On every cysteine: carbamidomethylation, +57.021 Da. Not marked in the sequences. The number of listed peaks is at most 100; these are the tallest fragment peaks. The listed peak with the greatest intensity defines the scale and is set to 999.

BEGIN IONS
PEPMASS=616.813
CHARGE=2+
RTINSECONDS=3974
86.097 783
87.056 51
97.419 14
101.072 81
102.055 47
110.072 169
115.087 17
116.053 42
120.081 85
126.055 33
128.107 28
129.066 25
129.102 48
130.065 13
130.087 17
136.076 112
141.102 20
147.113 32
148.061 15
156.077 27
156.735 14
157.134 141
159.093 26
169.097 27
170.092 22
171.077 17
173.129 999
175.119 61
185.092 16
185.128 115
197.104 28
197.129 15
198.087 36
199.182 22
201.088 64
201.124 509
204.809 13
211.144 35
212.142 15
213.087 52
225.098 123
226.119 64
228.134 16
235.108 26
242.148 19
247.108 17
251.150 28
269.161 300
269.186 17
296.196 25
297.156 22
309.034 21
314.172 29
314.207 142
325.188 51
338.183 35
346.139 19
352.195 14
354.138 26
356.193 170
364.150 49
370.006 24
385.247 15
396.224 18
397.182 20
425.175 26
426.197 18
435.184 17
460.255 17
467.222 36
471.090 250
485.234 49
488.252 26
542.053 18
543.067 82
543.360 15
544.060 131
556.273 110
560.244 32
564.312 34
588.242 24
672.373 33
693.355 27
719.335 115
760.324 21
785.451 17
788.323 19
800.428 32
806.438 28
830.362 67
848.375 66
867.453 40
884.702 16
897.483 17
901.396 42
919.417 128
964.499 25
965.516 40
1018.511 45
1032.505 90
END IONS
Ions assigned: 86.097 L/I immonium, 102.055 E immonium, 110.072 H immonium, 136.076 Y immonium, 157.134 internal LA-CO, 173.129 a2, 185.128 internal LA, 197.104 internal SH-CO, 201.088 internal AE, 201.124 b2, 225.098 internal SH, 235.108 internal YA, 251.150 y2-H2O, 269.161 y2, 296.196 b3-H2O, 314.172 internal LAE, 314.207 b3, 338.183 y3-H2O, 346.139 internal AEY-H2O, 354.138 internal ESH, 356.193 y3, 364.150 internal AEY, 385.247 b4, 425.175 internal AESH, 435.184 internal AEYA, 467.222 y4-H2O, 485.234 y4, 556.273 y5, 719.335 y6, 830.362 y7-H2O, 848.375 y7, 919.417 y8, 1032.505 y9
Call: SILAEYAESHL
Est. probability: 0.99
Elemental formula: C55H85N13O19 | Theoretical neutral mass: 1231.6085 Da | Matched intensity: 67% | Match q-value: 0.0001 | Order not fixed by the main ion series: S1-I2, H10-L11

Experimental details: Proteolysis: trypsin. Spectra were recorded on Q Exactive using HCD fragmentation.